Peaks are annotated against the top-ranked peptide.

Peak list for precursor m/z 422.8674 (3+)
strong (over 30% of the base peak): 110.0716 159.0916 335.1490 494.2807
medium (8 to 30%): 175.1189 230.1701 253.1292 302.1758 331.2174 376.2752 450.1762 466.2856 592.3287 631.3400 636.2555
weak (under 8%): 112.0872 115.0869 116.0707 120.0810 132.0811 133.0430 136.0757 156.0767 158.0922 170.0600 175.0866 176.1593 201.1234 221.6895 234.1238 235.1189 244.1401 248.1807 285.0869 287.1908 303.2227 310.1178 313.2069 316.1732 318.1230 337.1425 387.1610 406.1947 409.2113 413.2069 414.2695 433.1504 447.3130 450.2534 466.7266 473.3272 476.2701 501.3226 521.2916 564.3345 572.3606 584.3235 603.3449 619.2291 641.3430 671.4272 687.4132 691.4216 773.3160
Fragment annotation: imm(H) = 110.0716; imm(R-NH3) = 112.0872; imm(C(cam)) = 133.0430; imm(Y) = 136.0757; y1-NH3 = 158.0922; imm(W) = 159.0916; y1 = 175.1189; intact tag = 230.1701; a1 = 303.2227; y4-NH3++ = 310.1178; b3++ = 316.1732; y2-NH3 = 318.1230; b1 = 331.2174; y2 = 335.1490; y5++ = 387.1610; b4++ = 409.2113; y3-NH3 = 433.1504; y3 = 450.1762; a2 = 466.2856; b5++ = 466.7266; b2-H2O = 476.2701; b2 = 494.2807; a3 = 603.3449; y4-NH3 = 619.2291; b3 = 631.3400; y4 = 636.2555; y5 = 773.3160
Sequence: [TMT6plex]-TYHWDC[Carbamidomethyl]R (confidence 0.99)
Mass error: -0.8 ppm; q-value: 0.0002; Order not shown by the fragments: none

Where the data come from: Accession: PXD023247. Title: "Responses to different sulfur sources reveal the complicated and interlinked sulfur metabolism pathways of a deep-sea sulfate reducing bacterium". The biological source of the sample is Oceanidesulfovibrio marinus. Recorded for this sample: run type: fraction series; strain: CS1; material: cells. The protease here was trypsin. Acquisition: HCD on Q Exactive Plus.